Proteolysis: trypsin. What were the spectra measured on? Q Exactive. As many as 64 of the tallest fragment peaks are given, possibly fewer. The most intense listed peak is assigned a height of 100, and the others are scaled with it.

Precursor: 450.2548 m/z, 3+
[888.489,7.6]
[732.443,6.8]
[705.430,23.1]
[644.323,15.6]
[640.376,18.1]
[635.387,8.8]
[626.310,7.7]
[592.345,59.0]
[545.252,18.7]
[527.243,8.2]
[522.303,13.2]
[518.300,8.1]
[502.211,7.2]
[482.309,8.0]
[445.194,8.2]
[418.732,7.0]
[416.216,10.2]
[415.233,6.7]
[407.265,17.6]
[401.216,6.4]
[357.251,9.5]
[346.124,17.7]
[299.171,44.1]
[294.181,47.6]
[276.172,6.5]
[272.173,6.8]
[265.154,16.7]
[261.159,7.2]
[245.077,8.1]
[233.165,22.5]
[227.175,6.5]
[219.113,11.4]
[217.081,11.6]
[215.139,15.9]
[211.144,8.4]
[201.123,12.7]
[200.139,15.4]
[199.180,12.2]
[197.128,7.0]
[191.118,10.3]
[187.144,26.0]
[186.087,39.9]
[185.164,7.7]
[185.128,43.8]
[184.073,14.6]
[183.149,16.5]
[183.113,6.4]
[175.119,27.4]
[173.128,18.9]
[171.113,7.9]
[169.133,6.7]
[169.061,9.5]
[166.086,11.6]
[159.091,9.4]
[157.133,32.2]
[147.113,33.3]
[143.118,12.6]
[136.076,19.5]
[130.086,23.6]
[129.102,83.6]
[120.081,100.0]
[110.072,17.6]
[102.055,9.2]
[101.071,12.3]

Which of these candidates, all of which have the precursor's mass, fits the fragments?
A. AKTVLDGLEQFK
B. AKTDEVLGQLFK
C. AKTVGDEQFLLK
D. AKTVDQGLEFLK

B - AKTDEVLGQLFK. The counts of b and y ions that match are 3 for A, 9 for B, 3 for C and 3 for D.

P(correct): 99%
Annotated peaks: 147.113 = y1, 294.181 = y2, 407.265 = y3, 592.345 = y5, 705.430 = y6, 200.139 = b2, 416.216 = b4, 545.252 = b5, 644.323 = b6, 129.102 = y1-H2O, 130.086 = y1-NH3, 276.172 = y2-H2O, 518.300 = y4-NH3, 183.113 = b2-NH3, 527.243 = b5-H2O, 626.310 = b6-H2O, 299.171 = int. LGQ, 346.124 = int. TDE, 445.194 = int. TDEV, 101.071 = Q immonium, 102.055 = E immonium, 120.081 = F immonium